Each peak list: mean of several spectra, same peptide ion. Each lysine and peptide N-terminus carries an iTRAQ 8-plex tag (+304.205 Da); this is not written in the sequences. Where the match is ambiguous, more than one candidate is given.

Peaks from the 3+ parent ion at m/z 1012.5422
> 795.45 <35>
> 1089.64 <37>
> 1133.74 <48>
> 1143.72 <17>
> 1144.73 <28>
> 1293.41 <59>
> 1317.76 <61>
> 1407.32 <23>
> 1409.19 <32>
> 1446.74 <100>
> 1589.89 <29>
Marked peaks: 1133.74 y7, 1589.89 y11, 795.45 y11++, 1089.64 b8, 1317.76 b10, 1446.74 b11, 1293.41 b21++
Ranking:
- AAGASWIQLDEPLFVMDLEGHK: low, 60%
- anything else: low, 40%

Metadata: Taxon: Arabidopsis thaliana. MS2 fragmentation method: CID. Fragment masses are of low resolution, good to about 0.5 m/z.